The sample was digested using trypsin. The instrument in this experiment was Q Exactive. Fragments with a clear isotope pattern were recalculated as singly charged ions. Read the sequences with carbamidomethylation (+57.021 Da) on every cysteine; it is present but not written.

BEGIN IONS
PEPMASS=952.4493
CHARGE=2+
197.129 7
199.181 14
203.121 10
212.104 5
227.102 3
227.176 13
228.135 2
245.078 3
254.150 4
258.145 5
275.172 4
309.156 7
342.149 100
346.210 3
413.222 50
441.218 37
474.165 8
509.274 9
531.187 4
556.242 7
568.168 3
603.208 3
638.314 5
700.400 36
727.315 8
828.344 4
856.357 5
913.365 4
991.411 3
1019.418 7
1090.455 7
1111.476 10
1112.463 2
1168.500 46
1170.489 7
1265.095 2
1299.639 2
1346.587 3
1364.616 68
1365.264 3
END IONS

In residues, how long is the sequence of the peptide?
Its length is 17 residues.

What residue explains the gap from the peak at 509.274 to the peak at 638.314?
The match is glutamate (E): gap 129.040, residue mass 129.043.

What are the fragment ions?
197.13: int. VP; 245.08: int. DE; 254.15: int. PVG; 258.15: y2-17; 275.17: y2; 342.15: b3; 346.21: y3; 413.22: a4; 441.22: b4; 474.17: int. PTCD; 509.27: y4; 556.24: y9^2; 603.21: int. PTCDE; 638.31: y5; 913.37: y7; 1111.48: y9; 1168.50: y10; 1364.62: y12

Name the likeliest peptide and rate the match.
#1 (pyro)-QVMVVPVGPTCDEYAQK, probability 99%

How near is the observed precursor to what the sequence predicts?
We calculate m/z 952.4501, so the error is -0.8 ppm.

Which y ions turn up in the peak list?
y2, y3, y4, y5, y7, y9, y10 and y12.

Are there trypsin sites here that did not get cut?
None present.

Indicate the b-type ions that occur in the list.
b3 and b4.